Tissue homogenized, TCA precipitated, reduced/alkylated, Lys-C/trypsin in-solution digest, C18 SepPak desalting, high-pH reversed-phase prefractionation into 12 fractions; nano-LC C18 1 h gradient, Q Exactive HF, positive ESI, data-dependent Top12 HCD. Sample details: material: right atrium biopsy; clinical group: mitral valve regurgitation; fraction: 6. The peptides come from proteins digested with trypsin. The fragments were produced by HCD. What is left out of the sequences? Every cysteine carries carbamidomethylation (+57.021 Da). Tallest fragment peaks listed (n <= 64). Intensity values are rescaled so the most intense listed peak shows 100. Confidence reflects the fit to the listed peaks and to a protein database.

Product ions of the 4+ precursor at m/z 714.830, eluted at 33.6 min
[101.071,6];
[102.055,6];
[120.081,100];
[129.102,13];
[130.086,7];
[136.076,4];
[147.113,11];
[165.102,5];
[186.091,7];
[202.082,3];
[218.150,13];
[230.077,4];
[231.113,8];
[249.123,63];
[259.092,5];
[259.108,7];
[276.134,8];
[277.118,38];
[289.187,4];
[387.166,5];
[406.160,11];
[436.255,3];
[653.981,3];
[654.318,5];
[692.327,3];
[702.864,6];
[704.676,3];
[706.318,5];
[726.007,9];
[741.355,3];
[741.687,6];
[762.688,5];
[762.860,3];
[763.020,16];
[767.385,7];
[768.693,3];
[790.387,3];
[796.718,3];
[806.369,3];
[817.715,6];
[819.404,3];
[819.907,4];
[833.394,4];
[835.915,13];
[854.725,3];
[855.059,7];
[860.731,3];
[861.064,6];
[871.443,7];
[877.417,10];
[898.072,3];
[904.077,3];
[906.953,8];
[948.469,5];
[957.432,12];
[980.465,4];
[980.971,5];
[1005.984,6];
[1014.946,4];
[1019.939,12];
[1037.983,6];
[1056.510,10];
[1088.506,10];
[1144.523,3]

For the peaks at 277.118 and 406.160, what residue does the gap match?
Spacing 129.042 -> glutamate (E), residue mass 129.043.

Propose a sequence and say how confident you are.
FEEFQTDM[Oxidation]AAHEERVNEVNQFAAK
Confidence in the match: 0.99
Alternatives: none

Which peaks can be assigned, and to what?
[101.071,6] immonium Q;
[102.055,6] immonium E;
[120.081,100] immonium F;
[129.102,13] y1-H2O;
[130.086,7] y1-NH3;
[136.076,4] none;
[147.113,11] y1;
[165.102,5] none;
[186.091,7] none;
[202.082,3] none;
[218.150,13] y2;
[230.077,4] none;
[231.113,8] none;
[249.123,63] a2;
[259.092,5] int(EE);
[259.108,7] b2-H2O;
[276.134,8] int(FQ);
[277.118,38] b2;
[289.187,4] y3;
[387.166,5] none;
[406.160,11] b3;
[436.255,3] y4;
[653.981,3] y17^3;
[654.318,5] y17^3 M+1;
[692.327,3] y18^3;
[702.864,6] y12^2;
[704.676,3] none;
[706.318,5] none;
[726.007,9] y19^3;
[741.355,3] none;
[741.687,6] none;
[762.688,5] none;
[762.860,3] none;
[763.020,16] none;
[767.385,7] y13^2;
[768.693,3] y20^3;
[790.387,3] none;
[796.718,3] none;
[806.369,3] none;
[817.715,6] y21^3;
[819.404,3] none;
[819.907,4] none;
[833.394,4] none;
[835.915,13] y14^2;
[854.725,3] none;
[855.059,7] none;
[860.731,3] y22^3;
[861.064,6] y22^3 M+1;
[871.443,7] none;
[877.417,10] none;
[898.072,3] none;
[904.077,3] none;
[906.953,8] y16^2;
[948.469,5] y17-CH4SO^2;
[957.432,12] none;
[980.465,4] y17^2;
[980.971,5] y17^2 M+1;
[1005.984,6] y18-CH4SO^2;
[1014.946,4] none;
[1019.939,12] none;
[1037.983,6] y18^2;
[1056.510,10] y19-CH4SO^2;
[1088.506,10] y19^2;
[1144.523,3] none

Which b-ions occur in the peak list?
b2 and b3.

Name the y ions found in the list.
y1, y2, y3, y4, y12, y13, y14, y16, y17, y18, y19, y20, y21 and y22.

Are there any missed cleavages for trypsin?
No cut occurred after R14, so the count is 1.